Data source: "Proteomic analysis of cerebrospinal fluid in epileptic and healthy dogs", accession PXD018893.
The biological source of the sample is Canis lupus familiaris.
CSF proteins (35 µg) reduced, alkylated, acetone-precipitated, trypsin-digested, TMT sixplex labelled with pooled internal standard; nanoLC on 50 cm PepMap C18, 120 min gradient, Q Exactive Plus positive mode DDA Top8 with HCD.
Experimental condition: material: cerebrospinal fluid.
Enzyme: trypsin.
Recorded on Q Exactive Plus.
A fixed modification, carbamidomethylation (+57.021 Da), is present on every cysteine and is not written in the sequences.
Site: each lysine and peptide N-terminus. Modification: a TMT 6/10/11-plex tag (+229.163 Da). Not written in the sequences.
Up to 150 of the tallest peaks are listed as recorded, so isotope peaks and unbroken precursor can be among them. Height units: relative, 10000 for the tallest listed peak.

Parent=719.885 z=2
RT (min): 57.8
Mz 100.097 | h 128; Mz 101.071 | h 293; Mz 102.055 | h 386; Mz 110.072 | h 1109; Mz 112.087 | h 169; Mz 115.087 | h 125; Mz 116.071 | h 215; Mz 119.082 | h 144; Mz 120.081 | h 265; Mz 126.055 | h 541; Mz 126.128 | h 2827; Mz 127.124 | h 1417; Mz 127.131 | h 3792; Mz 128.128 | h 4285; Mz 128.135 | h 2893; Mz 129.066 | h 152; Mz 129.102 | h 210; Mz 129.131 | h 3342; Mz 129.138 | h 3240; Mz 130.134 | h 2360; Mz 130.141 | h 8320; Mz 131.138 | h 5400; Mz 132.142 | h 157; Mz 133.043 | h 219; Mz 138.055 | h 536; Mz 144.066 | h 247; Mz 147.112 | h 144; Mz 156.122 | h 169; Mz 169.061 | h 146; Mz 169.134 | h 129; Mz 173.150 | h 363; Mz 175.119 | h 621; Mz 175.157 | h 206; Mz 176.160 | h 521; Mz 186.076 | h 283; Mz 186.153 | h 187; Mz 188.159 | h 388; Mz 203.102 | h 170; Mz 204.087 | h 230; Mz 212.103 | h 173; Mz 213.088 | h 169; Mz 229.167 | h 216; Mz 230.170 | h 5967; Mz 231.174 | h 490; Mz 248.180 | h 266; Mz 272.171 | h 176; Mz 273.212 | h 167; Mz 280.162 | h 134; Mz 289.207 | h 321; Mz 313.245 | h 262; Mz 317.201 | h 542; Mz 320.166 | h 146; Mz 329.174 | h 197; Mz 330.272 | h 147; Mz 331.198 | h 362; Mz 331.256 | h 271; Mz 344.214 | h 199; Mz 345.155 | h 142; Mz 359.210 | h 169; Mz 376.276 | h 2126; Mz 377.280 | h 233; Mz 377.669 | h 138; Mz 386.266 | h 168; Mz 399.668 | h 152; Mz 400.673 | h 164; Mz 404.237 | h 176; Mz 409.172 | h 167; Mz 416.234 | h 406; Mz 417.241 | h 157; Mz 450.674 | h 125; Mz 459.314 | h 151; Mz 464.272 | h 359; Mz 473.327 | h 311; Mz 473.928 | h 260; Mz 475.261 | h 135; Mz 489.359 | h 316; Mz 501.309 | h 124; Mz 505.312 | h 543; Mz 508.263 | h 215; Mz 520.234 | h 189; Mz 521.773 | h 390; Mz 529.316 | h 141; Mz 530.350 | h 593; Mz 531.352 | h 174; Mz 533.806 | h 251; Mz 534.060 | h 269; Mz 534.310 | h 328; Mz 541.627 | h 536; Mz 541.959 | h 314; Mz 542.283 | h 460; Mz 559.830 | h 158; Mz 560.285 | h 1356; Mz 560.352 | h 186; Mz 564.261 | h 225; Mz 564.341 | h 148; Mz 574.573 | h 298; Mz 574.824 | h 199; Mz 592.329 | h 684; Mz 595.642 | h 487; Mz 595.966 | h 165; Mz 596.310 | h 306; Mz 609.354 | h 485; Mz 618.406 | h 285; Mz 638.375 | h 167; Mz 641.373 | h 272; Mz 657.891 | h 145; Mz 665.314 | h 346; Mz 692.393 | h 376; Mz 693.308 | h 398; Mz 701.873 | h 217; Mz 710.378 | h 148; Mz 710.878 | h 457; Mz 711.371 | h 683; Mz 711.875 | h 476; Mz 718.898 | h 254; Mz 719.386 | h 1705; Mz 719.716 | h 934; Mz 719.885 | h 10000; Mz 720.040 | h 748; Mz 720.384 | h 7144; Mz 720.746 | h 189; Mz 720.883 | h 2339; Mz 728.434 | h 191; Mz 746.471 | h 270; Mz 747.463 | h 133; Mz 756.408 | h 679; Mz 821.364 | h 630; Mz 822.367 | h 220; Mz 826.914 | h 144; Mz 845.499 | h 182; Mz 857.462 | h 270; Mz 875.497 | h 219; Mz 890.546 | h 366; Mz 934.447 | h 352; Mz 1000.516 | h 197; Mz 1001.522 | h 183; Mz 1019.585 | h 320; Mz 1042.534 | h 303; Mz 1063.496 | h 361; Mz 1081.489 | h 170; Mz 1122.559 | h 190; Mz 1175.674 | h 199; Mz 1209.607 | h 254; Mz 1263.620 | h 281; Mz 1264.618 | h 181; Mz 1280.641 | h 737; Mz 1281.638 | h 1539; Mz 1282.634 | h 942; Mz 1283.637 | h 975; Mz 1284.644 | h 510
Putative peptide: SSCEQLEK
Certainty: firm, 99%
Modified residues: only the fixed ones; Calculated mass: 1437.7539 Da; Backbone bonds with an ion: 7 of 7; Precursor neutral mass: 1437.755 Da
Marked peaks:
719.89,precursor²⁺
130.14,reporter ion
720.38,precursor²⁺ isotope
230.17,tag ion
131.14,reporter ion
128.13,reporter ion
127.13,reporter ion
129.13,reporter ion
129.14,reporter ion
128.14,reporter ion
126.13,reporter ion
130.13,reporter ion
720.88,precursor²⁺ 2nd isotope
376.28,y1
127.12,reporter ion
711.37,precursor-NH3²⁺
821.36,b5
505.31,y2
317.20,b1
231.17,tag ion isotope
711.88,precursor-NH3²⁺ isotope
710.88,precursor-H2O²⁺
693.31,b4
102.06,Imm-E
1063.50,b7
934.45,b6
665.31,a4
289.21,a1
101.07,Imm-Q
618.41,y3
746.47,y4
377.28,y1 isotope
564.26,b3
822.37,b5 isotope
133.04,Imm-C(cam)
875.50,y5
1122.56,y7
404.24,b2
132.14,reporter ion isotope